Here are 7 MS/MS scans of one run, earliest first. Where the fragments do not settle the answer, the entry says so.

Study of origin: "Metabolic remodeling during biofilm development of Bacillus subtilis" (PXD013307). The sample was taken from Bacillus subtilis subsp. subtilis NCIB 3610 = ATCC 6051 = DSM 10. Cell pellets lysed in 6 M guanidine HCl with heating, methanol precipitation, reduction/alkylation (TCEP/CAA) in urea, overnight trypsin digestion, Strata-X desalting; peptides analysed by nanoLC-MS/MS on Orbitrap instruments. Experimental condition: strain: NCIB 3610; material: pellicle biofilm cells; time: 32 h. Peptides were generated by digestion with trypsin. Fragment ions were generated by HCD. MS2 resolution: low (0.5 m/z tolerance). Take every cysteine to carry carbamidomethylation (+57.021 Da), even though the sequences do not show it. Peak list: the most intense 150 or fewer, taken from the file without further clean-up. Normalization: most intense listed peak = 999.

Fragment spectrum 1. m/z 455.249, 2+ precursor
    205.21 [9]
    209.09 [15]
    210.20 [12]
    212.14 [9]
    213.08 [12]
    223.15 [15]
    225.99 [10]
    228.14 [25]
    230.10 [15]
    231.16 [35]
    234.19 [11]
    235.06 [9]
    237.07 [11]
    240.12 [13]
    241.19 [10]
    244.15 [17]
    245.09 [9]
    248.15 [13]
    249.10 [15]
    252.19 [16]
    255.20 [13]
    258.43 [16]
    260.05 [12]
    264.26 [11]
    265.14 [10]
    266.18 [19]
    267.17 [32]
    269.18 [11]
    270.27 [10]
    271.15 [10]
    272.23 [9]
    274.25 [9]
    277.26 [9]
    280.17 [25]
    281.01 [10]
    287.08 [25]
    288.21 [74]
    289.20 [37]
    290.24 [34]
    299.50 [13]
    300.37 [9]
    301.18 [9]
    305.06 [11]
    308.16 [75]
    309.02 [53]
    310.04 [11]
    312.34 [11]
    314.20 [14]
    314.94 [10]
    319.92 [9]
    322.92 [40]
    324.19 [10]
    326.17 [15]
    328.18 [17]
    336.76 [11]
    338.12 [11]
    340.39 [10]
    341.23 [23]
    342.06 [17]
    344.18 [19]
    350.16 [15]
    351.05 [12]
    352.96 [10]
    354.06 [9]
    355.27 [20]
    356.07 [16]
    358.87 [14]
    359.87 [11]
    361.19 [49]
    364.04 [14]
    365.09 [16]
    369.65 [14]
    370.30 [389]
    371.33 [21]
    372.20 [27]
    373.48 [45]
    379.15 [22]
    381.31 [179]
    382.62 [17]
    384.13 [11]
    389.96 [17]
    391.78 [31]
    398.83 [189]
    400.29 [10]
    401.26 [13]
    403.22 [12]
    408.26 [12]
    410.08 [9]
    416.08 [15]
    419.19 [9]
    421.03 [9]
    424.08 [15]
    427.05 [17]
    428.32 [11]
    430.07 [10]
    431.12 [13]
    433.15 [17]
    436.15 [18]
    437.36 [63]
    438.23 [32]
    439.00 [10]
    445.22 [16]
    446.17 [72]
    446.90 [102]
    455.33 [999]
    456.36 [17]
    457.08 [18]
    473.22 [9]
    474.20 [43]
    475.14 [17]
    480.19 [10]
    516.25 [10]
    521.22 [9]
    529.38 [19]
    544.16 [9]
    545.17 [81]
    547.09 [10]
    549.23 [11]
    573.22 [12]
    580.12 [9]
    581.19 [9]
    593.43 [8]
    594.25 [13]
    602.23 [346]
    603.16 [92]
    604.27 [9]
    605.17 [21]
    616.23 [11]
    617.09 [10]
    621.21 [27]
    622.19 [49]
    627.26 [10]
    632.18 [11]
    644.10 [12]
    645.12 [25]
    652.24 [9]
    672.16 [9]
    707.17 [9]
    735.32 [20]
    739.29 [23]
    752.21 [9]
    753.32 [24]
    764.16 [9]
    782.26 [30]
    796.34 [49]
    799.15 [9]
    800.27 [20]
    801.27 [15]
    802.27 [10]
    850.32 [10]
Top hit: no confident match

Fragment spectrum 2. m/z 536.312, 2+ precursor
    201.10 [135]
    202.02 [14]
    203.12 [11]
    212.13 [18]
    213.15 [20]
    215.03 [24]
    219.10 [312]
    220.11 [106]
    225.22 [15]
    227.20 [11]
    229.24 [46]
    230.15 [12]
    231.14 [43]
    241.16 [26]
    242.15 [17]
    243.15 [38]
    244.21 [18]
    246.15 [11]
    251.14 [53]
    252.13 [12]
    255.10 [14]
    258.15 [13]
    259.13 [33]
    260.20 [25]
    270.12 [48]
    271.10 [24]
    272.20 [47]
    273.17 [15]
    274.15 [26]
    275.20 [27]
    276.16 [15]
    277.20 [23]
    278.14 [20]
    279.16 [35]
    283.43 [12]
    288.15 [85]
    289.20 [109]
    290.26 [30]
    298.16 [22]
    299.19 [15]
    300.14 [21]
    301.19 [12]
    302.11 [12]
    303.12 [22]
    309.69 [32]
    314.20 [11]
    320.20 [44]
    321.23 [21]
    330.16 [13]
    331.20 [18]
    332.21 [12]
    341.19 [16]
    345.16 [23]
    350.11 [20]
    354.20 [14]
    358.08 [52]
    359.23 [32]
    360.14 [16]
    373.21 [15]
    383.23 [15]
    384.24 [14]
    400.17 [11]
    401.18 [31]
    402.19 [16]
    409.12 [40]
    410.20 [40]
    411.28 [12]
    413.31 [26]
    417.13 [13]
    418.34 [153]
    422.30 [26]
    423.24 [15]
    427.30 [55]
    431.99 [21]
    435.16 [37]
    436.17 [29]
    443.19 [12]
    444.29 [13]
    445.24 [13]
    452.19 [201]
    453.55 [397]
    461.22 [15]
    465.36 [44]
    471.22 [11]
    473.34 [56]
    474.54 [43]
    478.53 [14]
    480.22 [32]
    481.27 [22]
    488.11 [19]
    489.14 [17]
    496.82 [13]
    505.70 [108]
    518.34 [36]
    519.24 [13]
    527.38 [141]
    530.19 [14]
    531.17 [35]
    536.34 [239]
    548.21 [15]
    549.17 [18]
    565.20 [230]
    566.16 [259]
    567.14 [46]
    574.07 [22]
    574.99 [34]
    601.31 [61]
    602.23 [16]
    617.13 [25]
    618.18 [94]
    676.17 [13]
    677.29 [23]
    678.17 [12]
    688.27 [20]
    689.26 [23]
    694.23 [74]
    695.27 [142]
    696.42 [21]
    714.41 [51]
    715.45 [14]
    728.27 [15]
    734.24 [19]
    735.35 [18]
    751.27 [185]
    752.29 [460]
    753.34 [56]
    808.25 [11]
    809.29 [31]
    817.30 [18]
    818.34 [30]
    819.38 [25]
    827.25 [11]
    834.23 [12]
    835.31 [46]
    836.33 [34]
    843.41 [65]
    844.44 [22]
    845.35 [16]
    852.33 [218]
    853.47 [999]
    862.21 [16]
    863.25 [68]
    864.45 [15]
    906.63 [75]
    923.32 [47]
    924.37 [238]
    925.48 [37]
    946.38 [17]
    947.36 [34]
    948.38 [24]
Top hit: DIELQGIKR (confidence 40%); alternatively something else (confidence 60%)
Assignments:
a(2): 201.10
b(2): 229.24
y(2): 303.12
y(4): 473.34
prec-H2O++: 527.38
y(5): 601.31
y(5) 13C: 602.23
y(6): 714.41
y(6) 13C: 715.45
b(7)-H2O: 751.27
b(7)-NH3: 752.29
b(7)-NH3 13C: 753.34
y(7): 843.41
y(7) 13C: 844.44

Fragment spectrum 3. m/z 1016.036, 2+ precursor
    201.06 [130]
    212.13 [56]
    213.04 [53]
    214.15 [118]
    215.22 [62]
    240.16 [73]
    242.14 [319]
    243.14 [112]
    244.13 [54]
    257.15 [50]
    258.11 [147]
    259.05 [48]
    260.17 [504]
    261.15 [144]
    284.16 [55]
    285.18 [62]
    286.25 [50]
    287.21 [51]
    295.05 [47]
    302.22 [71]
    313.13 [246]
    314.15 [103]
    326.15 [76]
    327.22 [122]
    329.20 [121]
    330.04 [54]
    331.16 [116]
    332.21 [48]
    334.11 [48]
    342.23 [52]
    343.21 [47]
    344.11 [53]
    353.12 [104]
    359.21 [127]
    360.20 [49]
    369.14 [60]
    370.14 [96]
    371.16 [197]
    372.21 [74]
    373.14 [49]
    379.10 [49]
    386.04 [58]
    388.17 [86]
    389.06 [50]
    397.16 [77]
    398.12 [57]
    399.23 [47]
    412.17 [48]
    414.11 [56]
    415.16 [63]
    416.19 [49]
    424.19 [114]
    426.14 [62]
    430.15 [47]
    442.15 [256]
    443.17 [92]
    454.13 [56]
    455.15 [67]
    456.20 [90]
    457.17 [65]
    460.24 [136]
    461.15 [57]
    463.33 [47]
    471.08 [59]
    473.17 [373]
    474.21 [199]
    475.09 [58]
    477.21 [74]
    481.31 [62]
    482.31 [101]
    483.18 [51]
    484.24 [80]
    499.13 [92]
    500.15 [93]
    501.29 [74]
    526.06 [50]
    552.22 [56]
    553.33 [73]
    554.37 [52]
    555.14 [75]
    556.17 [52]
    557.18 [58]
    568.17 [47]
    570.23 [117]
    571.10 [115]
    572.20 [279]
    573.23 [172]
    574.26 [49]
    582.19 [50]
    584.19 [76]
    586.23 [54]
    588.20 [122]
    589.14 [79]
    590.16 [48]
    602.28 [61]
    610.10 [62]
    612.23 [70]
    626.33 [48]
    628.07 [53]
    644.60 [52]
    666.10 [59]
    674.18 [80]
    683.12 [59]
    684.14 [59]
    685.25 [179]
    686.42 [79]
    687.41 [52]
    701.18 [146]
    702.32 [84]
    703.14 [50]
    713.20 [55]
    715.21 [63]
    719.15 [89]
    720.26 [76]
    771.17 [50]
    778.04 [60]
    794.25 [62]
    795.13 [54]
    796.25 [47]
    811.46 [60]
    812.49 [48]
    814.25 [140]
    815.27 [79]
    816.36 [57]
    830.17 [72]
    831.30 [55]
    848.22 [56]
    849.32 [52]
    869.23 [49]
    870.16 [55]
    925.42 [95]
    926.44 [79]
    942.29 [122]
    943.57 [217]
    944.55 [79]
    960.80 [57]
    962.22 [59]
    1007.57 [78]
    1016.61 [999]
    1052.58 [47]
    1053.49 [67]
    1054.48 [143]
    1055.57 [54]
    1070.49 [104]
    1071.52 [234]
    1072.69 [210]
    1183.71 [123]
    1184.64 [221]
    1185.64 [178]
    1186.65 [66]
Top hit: unassigned

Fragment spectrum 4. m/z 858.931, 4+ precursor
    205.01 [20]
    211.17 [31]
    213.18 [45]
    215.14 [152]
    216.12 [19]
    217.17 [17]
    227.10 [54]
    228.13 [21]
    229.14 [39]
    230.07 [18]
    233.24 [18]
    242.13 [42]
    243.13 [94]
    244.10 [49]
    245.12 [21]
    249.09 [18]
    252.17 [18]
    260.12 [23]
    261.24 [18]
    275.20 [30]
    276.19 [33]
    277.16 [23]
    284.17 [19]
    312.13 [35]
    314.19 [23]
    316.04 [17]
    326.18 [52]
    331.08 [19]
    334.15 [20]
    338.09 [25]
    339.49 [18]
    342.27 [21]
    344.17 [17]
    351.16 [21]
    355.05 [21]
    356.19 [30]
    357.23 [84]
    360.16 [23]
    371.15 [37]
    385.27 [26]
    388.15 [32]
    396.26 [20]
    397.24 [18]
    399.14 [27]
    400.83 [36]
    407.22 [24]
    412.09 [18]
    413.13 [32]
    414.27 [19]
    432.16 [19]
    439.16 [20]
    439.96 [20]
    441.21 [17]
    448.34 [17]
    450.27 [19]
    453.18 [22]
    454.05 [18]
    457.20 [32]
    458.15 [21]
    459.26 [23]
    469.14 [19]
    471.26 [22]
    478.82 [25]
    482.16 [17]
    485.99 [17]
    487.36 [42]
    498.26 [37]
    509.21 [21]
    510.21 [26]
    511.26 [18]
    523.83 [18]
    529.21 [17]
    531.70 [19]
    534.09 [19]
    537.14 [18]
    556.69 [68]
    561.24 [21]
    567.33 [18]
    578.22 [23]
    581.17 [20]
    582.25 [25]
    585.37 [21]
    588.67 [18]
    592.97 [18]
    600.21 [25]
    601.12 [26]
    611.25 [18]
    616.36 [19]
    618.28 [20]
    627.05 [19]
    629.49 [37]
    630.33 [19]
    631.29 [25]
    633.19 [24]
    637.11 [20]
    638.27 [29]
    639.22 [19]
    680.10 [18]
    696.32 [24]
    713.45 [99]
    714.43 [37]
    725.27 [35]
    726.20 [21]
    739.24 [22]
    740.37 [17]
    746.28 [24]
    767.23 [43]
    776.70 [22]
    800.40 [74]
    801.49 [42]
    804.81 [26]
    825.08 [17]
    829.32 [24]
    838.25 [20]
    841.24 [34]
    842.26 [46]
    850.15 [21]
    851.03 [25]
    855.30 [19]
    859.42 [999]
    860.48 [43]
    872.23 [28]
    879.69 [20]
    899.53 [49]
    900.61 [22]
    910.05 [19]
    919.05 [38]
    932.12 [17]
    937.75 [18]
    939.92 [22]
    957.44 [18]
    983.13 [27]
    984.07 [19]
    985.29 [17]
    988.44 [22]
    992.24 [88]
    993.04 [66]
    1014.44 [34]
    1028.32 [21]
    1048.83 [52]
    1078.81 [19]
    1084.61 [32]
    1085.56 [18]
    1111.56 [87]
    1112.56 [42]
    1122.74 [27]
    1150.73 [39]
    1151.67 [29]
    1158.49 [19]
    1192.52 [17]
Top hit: none found

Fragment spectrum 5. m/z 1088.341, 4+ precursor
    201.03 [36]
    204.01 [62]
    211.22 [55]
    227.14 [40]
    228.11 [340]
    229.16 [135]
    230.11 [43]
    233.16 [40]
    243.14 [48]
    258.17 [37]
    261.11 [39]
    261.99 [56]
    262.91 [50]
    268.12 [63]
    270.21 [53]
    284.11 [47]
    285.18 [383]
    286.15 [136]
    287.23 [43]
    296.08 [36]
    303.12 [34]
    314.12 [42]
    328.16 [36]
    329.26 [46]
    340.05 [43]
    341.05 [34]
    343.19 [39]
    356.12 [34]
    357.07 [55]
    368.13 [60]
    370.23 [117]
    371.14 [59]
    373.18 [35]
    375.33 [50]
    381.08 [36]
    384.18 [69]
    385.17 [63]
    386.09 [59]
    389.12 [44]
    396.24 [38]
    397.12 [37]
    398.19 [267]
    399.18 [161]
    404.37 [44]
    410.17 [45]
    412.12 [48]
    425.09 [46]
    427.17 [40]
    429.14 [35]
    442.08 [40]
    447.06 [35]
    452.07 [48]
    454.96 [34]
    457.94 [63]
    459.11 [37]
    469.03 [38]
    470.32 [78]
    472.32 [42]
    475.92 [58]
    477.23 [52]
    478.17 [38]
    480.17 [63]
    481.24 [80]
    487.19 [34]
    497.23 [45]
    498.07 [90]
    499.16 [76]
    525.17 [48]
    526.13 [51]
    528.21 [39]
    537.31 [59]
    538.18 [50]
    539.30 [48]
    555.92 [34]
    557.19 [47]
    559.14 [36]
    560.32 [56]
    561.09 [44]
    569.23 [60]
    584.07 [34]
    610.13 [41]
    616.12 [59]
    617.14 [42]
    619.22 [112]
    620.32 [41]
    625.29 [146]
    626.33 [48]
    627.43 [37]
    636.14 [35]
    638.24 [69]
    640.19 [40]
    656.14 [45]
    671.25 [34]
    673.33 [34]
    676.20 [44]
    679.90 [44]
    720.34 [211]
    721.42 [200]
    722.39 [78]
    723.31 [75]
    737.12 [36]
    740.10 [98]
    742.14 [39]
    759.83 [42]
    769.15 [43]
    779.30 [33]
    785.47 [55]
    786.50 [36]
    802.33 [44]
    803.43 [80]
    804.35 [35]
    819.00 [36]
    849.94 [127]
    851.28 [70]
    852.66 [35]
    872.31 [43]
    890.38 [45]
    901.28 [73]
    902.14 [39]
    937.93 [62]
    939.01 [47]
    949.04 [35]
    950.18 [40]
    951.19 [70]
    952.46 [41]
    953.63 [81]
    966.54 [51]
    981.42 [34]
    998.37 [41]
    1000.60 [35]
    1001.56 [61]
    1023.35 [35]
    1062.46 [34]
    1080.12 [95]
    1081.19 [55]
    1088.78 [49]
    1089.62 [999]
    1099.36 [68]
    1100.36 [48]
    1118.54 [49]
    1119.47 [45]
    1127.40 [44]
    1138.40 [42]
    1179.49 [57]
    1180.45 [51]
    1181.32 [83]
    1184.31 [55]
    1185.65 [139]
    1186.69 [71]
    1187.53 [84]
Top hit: no peptide assigned

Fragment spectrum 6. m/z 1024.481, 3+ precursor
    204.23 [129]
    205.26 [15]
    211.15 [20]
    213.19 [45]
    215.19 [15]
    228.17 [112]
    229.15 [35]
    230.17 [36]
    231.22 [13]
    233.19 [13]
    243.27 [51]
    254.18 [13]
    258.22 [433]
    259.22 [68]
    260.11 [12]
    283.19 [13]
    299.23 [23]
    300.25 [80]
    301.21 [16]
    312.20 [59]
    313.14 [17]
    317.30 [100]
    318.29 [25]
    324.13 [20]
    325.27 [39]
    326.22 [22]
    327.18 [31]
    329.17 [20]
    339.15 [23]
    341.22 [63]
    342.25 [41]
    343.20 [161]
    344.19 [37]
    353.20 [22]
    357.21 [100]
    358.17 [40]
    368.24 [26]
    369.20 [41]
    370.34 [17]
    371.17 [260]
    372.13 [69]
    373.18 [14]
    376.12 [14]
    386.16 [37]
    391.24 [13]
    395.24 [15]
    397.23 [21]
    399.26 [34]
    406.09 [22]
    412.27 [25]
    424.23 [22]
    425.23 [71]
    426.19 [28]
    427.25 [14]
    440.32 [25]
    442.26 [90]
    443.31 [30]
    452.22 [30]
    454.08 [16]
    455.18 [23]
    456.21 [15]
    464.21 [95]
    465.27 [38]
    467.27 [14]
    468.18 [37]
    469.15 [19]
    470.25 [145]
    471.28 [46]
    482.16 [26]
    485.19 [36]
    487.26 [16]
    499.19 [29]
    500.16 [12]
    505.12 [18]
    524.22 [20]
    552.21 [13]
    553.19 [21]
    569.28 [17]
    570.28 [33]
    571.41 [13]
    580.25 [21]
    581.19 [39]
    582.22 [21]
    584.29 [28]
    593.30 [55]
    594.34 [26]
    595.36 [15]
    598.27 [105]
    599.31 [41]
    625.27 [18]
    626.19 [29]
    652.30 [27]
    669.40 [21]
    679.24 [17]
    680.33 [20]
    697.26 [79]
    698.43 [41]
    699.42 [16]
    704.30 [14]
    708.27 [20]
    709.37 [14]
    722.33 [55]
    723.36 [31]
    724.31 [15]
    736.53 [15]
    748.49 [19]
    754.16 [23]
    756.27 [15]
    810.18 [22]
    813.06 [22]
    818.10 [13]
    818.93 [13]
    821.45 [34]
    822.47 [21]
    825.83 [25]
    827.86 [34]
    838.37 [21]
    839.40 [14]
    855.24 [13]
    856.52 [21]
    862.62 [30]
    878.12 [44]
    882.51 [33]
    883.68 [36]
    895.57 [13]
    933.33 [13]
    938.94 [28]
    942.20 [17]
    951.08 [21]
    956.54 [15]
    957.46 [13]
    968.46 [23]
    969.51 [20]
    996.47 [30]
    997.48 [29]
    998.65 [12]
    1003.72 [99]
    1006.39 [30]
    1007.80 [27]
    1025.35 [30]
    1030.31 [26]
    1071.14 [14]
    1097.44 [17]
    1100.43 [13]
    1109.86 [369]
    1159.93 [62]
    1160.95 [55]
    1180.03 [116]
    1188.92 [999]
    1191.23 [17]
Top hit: no peptide assigned

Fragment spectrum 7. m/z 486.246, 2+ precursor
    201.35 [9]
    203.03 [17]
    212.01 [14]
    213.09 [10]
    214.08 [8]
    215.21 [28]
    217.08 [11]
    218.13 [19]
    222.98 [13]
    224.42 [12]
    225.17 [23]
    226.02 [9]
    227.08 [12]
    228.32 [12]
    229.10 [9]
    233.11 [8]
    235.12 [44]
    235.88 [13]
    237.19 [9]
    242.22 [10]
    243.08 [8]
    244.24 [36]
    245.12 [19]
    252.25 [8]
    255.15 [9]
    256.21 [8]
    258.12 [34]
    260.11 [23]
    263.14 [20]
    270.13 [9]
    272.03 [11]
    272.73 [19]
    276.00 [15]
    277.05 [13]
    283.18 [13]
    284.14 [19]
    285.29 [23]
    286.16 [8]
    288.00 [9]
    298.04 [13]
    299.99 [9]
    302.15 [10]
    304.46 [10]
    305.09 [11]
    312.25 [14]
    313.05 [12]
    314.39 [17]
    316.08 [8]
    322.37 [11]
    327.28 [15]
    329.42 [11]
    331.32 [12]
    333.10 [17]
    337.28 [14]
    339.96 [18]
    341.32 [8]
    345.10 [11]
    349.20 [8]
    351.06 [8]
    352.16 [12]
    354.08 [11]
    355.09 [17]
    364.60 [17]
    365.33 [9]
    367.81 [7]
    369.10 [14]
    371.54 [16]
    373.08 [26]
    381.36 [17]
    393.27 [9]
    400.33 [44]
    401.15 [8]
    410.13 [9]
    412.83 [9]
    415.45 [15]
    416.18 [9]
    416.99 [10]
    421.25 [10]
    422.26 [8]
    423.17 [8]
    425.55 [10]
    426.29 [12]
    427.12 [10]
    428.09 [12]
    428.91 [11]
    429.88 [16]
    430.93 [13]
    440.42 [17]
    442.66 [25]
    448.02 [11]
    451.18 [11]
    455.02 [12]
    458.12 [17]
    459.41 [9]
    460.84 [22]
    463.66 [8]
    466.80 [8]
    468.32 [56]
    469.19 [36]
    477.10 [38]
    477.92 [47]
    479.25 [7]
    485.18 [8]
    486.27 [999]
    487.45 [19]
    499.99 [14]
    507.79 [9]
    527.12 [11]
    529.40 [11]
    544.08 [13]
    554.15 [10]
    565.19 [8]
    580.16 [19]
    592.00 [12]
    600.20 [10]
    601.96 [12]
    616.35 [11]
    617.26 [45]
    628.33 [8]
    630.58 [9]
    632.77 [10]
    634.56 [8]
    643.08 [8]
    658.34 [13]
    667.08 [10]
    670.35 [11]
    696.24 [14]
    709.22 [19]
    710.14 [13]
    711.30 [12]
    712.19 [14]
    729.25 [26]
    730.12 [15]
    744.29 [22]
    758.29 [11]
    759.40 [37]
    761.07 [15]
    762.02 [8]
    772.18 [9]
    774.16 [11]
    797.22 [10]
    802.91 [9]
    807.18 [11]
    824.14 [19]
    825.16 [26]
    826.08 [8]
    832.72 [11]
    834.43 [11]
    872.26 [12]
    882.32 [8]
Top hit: unknown